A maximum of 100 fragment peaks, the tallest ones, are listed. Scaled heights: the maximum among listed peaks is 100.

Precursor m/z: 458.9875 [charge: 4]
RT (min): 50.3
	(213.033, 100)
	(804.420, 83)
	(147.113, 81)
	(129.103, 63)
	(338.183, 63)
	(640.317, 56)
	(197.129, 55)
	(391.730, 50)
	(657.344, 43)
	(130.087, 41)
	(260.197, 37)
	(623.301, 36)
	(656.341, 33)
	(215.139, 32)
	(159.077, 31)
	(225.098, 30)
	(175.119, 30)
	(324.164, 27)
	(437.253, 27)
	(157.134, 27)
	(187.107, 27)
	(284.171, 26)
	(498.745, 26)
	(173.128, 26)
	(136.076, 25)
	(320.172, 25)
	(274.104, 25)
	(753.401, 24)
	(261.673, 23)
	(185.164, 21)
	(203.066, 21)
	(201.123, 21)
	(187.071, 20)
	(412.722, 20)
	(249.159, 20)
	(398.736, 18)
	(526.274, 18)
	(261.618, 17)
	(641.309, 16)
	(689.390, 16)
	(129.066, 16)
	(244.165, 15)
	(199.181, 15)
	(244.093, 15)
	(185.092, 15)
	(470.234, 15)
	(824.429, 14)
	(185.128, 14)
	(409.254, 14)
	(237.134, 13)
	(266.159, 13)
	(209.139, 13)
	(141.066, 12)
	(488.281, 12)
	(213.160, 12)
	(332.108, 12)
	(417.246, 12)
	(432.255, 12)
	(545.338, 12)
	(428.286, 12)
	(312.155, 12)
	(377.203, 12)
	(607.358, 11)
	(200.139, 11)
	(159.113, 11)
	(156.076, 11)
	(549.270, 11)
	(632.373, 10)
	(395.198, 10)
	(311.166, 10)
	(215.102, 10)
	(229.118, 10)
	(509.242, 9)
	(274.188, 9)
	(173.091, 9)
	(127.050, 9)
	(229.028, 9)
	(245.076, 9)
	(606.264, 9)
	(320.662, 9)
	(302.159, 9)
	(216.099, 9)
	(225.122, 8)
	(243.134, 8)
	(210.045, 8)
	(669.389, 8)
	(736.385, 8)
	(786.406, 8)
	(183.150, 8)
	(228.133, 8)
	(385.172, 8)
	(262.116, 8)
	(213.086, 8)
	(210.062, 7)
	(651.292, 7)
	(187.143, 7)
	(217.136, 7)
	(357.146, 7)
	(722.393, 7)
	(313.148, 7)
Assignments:
y1 +K: 147.113
y2 +H: 284.171
y4 +NQ: 526.274
y5 +N: 640.317
y5 2+: 320.662
y6 +L: 753.401
y6 2+: 377.203
y7 +A: 824.429
y7 2+: 412.722
y8 2+ +D: 470.234
y9 2+ +G: 498.745
y10 2+ +T: 549.270
b2 +LS: 201.123
b3 +H: 338.183
b4 +V: 437.253
b6 +LG: 607.358
y1-H2O: 129.103
y1-NH3: 130.087
y2-H2O: 266.159
y3-NH3: 395.198
y4-NH3: 509.242
b3-H2O: 320.172
a2: 173.128
a4: 409.254
internal GDA: 244.093
internal TGD: 274.104
internal SHV: 324.164
Peptide: LSHVLGETGDALNNQHK
Confidence: near certain, 99%
Modifications: none; Calculated mass: 1831.9177 Da; Precursor error: +1.8 ppm; Cleavages seen: 13 of 16; Species: Caenorhabditis elegans

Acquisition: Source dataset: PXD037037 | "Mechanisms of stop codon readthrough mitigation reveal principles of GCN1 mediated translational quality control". Species in the dataset: Caenorhabditis elegans and Homo sapiens. Cleavage enzyme: trypsin. The spectra come from Q Exactive HF, and fragmentation was by HCD.